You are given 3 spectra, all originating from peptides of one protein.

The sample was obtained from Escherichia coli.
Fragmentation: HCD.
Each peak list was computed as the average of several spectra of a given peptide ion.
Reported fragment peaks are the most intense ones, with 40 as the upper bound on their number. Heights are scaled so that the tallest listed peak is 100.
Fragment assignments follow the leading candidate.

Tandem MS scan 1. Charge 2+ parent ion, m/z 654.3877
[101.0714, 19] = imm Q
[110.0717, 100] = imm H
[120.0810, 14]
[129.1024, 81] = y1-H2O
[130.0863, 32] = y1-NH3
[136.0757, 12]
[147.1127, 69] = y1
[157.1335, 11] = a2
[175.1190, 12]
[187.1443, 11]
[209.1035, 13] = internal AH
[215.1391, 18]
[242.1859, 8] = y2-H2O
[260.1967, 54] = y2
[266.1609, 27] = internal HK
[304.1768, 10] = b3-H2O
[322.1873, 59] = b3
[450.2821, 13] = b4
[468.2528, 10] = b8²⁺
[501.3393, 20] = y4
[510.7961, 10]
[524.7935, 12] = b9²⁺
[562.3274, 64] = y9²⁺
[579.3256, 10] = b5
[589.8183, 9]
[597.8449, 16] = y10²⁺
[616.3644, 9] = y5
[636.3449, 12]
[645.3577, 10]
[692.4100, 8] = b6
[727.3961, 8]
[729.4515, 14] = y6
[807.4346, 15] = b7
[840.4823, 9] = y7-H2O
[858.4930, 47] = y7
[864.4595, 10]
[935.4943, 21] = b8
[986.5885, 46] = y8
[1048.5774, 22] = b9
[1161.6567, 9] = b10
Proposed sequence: LAHKEIDQILK 99%

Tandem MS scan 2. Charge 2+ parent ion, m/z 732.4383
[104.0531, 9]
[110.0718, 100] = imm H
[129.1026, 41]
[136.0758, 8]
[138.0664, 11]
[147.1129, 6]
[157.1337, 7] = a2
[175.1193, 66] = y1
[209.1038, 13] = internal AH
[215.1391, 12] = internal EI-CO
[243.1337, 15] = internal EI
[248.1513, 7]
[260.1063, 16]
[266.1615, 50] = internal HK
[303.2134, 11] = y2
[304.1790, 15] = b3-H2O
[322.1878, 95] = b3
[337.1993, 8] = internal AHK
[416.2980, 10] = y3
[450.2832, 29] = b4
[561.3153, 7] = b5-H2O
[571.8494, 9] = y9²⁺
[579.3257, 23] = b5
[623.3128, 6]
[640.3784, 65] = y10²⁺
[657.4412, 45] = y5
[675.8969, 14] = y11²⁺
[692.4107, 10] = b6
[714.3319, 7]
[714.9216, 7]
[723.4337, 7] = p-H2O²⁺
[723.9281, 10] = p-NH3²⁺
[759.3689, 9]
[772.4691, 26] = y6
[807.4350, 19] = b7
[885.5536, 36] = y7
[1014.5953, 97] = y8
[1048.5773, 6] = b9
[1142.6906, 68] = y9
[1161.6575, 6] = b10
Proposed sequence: LAHKEIDQILKR 99%

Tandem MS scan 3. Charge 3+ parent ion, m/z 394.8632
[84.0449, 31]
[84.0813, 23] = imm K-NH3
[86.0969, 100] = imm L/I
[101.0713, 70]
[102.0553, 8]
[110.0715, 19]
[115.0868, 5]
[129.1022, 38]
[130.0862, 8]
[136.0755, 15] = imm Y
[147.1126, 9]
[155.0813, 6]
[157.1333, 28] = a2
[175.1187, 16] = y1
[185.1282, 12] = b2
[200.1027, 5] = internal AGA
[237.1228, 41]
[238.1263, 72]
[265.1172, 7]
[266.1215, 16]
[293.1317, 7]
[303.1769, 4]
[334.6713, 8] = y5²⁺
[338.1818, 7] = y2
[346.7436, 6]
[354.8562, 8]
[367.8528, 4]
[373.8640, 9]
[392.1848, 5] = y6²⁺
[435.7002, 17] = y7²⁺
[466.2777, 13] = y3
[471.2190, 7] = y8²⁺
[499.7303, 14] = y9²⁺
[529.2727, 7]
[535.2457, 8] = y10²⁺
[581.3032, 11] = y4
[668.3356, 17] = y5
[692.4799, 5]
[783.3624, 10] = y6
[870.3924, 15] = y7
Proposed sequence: LAGASDSN(deam)KYR 99%

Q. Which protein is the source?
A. Bifunctional aspartokinase/homoserine dehydrogenase 2 (metL, P00562).

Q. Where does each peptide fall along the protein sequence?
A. LAHKEIDQILK (332-342), LAHKEIDQILKR (332-343), LAGASDSNKYR (574-584).

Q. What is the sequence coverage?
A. They cover 3% of the protein, 23 of its 810 residues.